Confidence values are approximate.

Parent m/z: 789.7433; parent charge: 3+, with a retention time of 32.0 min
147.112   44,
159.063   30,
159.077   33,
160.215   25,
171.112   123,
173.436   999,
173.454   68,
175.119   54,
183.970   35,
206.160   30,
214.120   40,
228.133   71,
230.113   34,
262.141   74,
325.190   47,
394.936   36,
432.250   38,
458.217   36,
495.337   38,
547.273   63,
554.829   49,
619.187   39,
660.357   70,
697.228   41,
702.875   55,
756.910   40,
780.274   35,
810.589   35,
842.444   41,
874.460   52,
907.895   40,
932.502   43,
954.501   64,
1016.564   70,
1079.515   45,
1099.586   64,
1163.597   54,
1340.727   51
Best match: VAGTEYGITAIQM[Oxidation]DIKIDGIDK
Estimated confidence: 99%
Formula: C103H171N25O36S | Matched intensity: 26% | Cleavages seen: 11 of 21 | Source protein: Polyribonucleotide nucleotidyltransferase (pnp, Q18BI4) | Species: Clostridioides difficile
Annotation:
ion	m/z
y1	147.112
b2	171.112
b3	228.133
internal AGT	230.113
y2	262.141
y4	432.250
b5	458.217
y5	547.273
y6	660.357
y12^2	702.875
y9	1016.564
y10	1163.597

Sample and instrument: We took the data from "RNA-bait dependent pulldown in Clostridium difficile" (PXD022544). This one is from Clostridioides difficile 630. Recorded for this sample: strain: 630; material: cell lysate; extract: RNA-bait pull-down eluate (streptavidin beads). Proteins were proteolysed with trypsin. MS/MS on Orbitrap Fusion, fragmentation by HCD.